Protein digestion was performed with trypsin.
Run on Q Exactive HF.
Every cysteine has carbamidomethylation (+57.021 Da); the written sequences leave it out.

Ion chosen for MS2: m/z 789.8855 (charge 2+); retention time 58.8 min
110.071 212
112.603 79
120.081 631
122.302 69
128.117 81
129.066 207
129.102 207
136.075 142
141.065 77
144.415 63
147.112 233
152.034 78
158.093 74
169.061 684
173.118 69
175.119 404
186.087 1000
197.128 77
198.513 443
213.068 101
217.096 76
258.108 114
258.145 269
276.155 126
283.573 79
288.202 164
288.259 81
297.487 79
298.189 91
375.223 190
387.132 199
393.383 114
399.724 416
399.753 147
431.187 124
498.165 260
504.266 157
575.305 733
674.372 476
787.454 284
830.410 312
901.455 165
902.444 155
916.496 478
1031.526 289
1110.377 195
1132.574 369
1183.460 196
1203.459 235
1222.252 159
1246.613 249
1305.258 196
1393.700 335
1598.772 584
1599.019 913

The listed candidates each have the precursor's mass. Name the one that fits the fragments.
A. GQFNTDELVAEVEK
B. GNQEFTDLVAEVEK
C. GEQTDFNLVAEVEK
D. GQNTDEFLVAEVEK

The answer is A, GQFNTDELVAEVEK. The b and y ion matches total 12 for A, 7 for B, 7 for C and 9 for D.

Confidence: almost certain, 99%
Explained peaks: 147.112: y1, 276.155: y2, 375.223: y3, 504.266: y4, 575.305: y5, 674.372: y6, 787.454: y7, 916.496: y8, 1031.526: y9, 1132.574: y10, 1246.613: y11, 186.087: b2, 129.102: y1-18, 258.145: y2-18, 169.061: b2-17, 158.093: a2, 120.081: imm. F